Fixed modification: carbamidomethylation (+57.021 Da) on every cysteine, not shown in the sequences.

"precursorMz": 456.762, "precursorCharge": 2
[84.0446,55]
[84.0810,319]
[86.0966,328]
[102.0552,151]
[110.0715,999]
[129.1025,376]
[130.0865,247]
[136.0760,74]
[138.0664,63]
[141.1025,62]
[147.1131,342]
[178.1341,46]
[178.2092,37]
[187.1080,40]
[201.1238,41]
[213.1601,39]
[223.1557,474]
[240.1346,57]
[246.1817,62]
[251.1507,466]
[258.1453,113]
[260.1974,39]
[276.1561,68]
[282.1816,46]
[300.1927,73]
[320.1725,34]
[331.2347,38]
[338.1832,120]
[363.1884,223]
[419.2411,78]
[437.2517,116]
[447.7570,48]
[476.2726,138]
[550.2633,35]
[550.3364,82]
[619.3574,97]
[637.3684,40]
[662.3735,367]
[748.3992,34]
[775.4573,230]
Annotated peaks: 147.1131 y1, 260.1974 y2, 775.4573 y6, 251.1507 b2, 129.1025 y1-H2O, 130.0865 y1-NH3, 748.3992 b6-H2O, 223.1557 a2, 338.1832 a3, 447.7570 precursor-H2O++, 84.0810 immonium K-NH3, 86.0966 immonium L/I, 110.0715 immonium H
Best candidate: HIN(deam)MRIK
ID confidence: good, 90%
Share of listed intensity explained: 64% | Bonds covered: 4 of 6 | Measured neutral mass: 911.509 Da

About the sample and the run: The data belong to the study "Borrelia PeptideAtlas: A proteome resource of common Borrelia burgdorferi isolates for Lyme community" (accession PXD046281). Species of origin: Borreliella burgdorferi. The sample: run type: fraction series; strain: B31-5A4; extract: total proteome, high pH reversed-phase fractionation; fraction: fraction 14.